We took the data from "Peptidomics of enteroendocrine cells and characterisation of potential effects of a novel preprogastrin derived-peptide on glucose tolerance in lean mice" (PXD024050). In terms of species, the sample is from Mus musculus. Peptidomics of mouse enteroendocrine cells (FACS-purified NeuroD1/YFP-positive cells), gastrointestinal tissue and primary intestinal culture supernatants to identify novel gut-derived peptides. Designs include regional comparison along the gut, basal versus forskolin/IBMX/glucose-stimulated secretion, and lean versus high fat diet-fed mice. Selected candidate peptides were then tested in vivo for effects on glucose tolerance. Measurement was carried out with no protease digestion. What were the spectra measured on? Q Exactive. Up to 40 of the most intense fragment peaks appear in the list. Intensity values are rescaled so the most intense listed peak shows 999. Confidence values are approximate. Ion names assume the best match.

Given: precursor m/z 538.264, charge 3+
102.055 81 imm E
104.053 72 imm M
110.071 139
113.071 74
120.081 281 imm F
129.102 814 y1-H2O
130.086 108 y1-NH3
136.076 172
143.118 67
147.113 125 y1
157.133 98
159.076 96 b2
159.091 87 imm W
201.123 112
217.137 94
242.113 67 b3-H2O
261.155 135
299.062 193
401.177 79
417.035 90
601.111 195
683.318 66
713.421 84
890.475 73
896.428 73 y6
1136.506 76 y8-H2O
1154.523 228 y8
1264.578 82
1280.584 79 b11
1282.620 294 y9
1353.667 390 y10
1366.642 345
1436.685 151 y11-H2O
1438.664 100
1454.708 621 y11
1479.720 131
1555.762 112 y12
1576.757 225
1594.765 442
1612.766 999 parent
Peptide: GTTAKEEMERFWK
Probability correct: 0.99
Chemical formula: C71H109N19O22S
Theoretical neutral mass: 1611.7715 Da
Matched intensity: 61%
Backbone bonds with an ion: 8 of 12
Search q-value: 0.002
Protein's organism: Mus musculus
Residues the ladder does not order: M8-F11